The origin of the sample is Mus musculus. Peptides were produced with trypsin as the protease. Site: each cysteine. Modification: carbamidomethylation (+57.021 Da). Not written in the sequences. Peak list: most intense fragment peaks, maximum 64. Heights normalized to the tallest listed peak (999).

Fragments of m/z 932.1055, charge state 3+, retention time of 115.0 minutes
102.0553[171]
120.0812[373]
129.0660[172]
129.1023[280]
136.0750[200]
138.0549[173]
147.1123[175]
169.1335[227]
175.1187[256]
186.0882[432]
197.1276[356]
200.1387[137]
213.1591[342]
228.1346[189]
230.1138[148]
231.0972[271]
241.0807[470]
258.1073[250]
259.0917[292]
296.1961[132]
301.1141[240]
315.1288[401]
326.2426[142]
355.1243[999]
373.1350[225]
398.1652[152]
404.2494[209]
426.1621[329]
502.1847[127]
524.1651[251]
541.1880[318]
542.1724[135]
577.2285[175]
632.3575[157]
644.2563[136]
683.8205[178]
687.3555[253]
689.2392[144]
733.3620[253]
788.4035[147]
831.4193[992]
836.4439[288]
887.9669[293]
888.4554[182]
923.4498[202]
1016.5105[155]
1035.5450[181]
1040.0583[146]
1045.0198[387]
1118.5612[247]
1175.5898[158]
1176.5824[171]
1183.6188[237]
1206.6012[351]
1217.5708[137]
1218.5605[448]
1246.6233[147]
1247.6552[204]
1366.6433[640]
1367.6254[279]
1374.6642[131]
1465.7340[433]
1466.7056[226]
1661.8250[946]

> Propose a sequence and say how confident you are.
EENADFGGAELPVVCGNAQGFLDKEK
Match probability: 0.99

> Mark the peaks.
102.0553 a_1; 120.0812 Imm-F; 129.0660 int(GA); 129.1023 y_1-H2O; 147.1123 y_1; 169.1335 int(PV-CO); 186.0882 int(NA); 197.1276 int(PV); 231.0972 a_2; 241.0807 b_2-H2O; 258.1073 int(GAE); 259.0917 b_2; 296.1961 int(PVV); 301.1141 int(NAD); 315.1288 int(ENA); 355.1243 b_3-H2O; 373.1350 b_3; 404.2494 y_3; 426.1621 b_4-H2O; 541.1880 b_5-H2O; 542.1724 b_5-NH3; 632.3575 y_5; 683.8205 y_12^2+; 689.2392 b_6-NH3; 733.3620 y_13^2+; 831.4193 y_15^2+; 836.4439 y_7; 887.9669 y_16^2+; 1016.5105 y_19^2+; 1035.5450 y_9; 1045.0198 y_20^2+; 1118.5612 y_21^2+; 1206.6012 y_11; 1366.6433 y_12; 1661.8250 y_15

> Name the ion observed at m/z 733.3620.
You are looking at y_13^2+ at m/z 733.3620, which corresponds to the last 13 residues (VCGNAQGFLDKEK), charge 2+.

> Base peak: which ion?
You are looking at b_3-H2O at m/z 355.1243, which corresponds to the first 3 residues (EEN), charge 1+ after loss of water.